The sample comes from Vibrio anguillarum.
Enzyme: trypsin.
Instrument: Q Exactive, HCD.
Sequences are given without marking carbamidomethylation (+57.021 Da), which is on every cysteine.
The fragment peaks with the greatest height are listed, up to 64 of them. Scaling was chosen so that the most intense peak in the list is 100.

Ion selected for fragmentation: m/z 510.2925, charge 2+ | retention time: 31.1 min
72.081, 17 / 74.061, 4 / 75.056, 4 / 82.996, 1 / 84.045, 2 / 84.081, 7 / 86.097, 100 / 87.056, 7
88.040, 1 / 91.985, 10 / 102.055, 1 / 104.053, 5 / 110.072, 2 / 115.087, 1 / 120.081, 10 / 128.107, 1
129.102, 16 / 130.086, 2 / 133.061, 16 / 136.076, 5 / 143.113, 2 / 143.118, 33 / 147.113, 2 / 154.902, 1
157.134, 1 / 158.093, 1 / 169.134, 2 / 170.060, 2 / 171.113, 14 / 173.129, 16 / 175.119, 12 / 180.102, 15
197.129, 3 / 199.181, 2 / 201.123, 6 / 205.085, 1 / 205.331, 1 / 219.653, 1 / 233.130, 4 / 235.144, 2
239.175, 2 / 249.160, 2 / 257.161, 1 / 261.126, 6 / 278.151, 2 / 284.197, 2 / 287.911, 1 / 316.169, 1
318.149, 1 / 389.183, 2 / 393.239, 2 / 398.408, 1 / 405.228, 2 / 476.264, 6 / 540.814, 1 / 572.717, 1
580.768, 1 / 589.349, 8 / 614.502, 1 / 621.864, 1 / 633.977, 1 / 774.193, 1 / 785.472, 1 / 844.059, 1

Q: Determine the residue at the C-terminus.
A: Arginine, written R.

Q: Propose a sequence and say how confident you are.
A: GILM(+15.99)IAMVR
Estimated confidence: near certain
Not ruled out: none

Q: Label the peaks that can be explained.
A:
  86.097 imm L/I
  143.118 a2
  72.081 imm V
  171.113 b2
  175.119 y1
  589.349 y5
  476.264 y4
  261.126 int(LM(+15.99))
  104.053 imm M
  233.130 int(LM(+15.99)-28)
  405.228 y3
  284.197 b3
  785.472 y7-64
  316.169 int(IAM)
  158.093 y1-17
  257.161 y2-17